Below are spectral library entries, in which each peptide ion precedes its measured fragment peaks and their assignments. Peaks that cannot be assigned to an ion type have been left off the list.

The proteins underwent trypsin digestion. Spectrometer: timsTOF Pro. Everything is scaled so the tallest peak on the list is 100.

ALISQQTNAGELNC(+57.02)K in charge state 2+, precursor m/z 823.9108
307.138 9 y2
385.240 9 b4
421.185 38 y3
457.237 11 internal-ISQQ
534.264 46 y4
641.356 18 b6
663.306 27 y5
666.793 9 y12-NH3++
720.333 97 y6
742.410 12 b7
791.367 53 y7
905.415 42 y8
909.476 12 b9-H2O
1006.460 77 y9
1134.528 20 y10
1244.558 27 y11-H2O
1262.572 39 y11
1349.610 100 y12
1444.688 35 y13-H2O
1462.695 30 y13
1575.766 24 y14
Confidence: 99%

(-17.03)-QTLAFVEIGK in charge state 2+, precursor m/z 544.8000
215.136 4 internal-TL
247.143 12 internal-FV
308.160 31 b3-H2O
317.220 8 y3
326.169 42 b3
376.183 23 internal-FVE
397.206 30 b4
428.250 21 y4-H2O
446.259 54 y4
447.222 9 internal-AFVE
526.263 8 b5-H2O
527.320 4 y5-H2O
692.395 100 y6
763.435 60 y7
876.521 5 y8
Confidence: 98%